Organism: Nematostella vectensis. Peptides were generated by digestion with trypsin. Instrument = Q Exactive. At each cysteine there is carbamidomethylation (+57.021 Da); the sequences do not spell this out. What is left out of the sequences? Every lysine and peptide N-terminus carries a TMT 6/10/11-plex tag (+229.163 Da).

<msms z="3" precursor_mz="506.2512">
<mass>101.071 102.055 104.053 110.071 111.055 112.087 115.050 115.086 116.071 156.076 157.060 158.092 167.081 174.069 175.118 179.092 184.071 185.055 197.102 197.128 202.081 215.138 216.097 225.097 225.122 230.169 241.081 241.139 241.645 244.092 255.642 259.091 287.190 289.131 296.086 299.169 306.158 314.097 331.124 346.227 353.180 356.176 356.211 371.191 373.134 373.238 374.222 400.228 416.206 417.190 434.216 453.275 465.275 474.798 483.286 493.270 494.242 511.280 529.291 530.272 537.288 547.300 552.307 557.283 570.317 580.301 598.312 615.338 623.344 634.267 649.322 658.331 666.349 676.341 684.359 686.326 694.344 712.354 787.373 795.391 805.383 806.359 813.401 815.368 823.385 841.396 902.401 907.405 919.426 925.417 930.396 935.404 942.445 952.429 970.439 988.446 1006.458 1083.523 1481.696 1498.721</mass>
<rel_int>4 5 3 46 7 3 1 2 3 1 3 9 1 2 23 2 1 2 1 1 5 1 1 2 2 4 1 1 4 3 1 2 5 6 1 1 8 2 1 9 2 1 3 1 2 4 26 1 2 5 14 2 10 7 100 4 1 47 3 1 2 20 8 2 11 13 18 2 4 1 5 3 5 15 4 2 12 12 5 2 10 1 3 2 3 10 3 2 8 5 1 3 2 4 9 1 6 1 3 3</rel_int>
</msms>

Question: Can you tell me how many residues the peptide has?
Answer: The peptide has 11 residues.

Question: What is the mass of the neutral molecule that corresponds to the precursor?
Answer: Taking the proton mass 1.00728 off the m/z and then multiplying by 3 gives 1515.732 Da.

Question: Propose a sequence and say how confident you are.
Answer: GSHSNEEIQMR
Chance of being right: 99%
Alternatives: nothing close

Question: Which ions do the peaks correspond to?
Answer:
mz,ion
101.071,immonium Q
102.055,immonium E
104.053,immonium M
110.071,immonium H
112.087,immonium R-NH3
158.092,y1-NH3
175.118,y1
184.071,internal SN-H2O
197.102,internal SH-CO
202.081,internal SN
216.097,internal NE-CO
225.097,internal SH
230.169,whole tag
241.081,internal EE-H2O
244.092,internal NE
259.091,internal EE
287.190,b1
289.131,y2-NH3
306.158,y2
331.124,internal SNE
346.227,a2
353.180,internal EIQ-H2O
356.211,b2-H2O
371.191,internal EIQ
373.134,internal NEE
374.222,b2
416.206,y3-H2O
417.190,y3-NH3
434.216,y3
483.286,a3
493.270,b3-H2O
511.280,b3
529.291,y4-H2O
530.272,y4-NH3
547.300,y4
570.317,a4
580.301,b4-H2O
598.312,b4
658.331,y5-H2O
676.341,y5
684.359,a5
694.344,b5-H2O
712.354,b5
787.373,y6-H2O
805.383,y6
813.401,a6
823.385,b6-H2O
841.396,b6
902.401,y7-NH3
919.426,y7
942.445,a7
952.429,b7-H2O
970.439,b7
988.446,y8-H2O
1006.458,y8
1083.523,b8

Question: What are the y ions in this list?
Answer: y1, y2, y3, y4, y5, y6, y7 and y8.

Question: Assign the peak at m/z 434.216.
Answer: Ion y3 is the peak at m/z 434.216: the last 3 residues (QMR), charge 1+.

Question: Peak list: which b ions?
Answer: b1, b2, b3, b4, b5, b6, b7 and b8.